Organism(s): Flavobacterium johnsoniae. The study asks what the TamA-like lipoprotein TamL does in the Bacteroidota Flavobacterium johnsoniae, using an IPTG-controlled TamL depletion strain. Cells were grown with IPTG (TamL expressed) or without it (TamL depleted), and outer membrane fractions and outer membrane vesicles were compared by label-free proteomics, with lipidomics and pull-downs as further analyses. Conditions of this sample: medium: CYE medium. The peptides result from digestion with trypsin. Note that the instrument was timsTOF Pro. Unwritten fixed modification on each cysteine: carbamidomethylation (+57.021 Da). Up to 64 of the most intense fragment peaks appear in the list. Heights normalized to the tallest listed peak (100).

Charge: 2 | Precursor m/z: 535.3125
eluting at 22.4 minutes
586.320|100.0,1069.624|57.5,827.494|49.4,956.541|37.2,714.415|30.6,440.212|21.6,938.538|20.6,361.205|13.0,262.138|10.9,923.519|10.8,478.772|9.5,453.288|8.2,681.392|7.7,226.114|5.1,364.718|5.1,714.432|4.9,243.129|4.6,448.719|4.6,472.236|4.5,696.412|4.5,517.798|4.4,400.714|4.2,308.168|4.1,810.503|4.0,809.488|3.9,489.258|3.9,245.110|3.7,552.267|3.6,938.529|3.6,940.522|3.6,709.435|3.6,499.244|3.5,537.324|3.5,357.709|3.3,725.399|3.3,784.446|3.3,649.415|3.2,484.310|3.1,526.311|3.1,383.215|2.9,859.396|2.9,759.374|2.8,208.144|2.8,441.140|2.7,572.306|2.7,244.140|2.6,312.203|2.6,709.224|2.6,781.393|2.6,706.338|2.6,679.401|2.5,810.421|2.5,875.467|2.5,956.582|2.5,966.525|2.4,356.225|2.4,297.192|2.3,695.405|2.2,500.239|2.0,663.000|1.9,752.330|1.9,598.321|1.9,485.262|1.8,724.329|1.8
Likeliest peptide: IEIKPQVDK
Estimated confidence: 90%
Modifications: none
Precursor mass error: -7.0 ppm
Backbone bonds with an ion: 8 of 8
Protein: Adenosylhomocysteinase (ahcY, A5FJK3)
Residues: 326-334
Taxon: Flavobacterium johnsoniae
Stretches of unproven order: none
Annotation: y5 = 586.320, parent = 1069.624, y7 = 827.494, y8 = 956.541, y6 = 714.415, int PQVD = 440.212, y3 = 361.205, y2 = 262.138, b8 = 923.519, y8^2+ = 478.772, y4-NH3 = 472.236, y6-H2O = 696.412, y7-H2O = 809.488, y4 = 489.258, y2-NH3 = 245.110, y8-H2O = 938.529, b6 = 709.435, y6^2+ = 357.709, b4 = 484.310, parent-H2O^2+ = 526.311, b3 = 356.225